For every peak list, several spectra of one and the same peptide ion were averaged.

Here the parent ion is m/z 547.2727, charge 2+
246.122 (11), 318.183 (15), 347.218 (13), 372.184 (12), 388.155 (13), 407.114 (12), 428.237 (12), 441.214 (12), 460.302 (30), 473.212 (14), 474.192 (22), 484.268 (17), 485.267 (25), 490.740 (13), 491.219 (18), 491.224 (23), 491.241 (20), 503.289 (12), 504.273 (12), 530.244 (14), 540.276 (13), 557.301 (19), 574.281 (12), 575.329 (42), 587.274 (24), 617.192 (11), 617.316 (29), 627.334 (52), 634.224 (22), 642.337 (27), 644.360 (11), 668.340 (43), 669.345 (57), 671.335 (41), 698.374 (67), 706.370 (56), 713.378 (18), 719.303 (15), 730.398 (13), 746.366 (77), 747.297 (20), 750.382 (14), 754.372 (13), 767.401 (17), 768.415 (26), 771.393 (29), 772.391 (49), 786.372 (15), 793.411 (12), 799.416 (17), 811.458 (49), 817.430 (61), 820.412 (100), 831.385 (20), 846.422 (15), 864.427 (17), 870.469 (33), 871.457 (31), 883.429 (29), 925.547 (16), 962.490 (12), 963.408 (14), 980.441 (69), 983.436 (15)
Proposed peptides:
1. LC[Carbamidomethyl]NMDIISK, 99%
Chemical formula: C45H80N12O15S2
Matched intensity: 28%
Bonds covered: 6 of 8
Annotation:
246.122  a2
347.218  y3
388.155  b3
460.302  y4
474.192  NMDI internal
557.301  y5-H2O
575.329  y5
617.192  b5-NH3
634.224  b5
706.370  y6
719.303  a6
747.297  b6
820.412  y7
963.408  y8-NH3
980.441  y8

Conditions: Sample from Zea mays. Dissociation method: CID.